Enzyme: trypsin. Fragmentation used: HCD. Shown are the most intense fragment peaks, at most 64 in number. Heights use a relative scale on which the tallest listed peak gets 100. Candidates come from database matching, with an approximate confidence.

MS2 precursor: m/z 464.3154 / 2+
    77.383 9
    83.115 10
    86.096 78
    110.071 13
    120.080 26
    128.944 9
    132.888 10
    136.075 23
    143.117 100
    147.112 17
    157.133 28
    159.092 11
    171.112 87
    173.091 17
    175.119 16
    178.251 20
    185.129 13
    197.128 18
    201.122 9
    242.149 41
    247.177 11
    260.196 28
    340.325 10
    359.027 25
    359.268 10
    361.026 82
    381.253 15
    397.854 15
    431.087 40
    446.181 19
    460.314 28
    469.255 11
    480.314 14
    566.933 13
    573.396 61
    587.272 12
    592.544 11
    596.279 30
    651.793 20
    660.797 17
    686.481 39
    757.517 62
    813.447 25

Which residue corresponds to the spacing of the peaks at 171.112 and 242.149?
Difference 71.037, in line with alanine (A) (residue mass 71.037).

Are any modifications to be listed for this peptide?
No, nothing to report.

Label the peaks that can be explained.
86.096 is imm L/I; 143.117 is a2; 147.112 is y1; 157.133 is int(LA-CO); 171.112 is b2; 185.129 is int(LA); 201.122 is int(TV); 242.149 is b3; 260.196 is y2; 359.268 is y3; 460.314 is y4; 573.396 is y5; 686.481 is y6; 757.517 is y7

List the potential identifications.
GLAIITVLK (99%)

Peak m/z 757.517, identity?
Assignment for m/z 757.517: y7, i.e. the last 7 residues (AIITVLK), charge 1+.

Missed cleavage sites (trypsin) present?
No site was missed.

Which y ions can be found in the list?
y1, y2, y3, y4, y5, y6 and y7.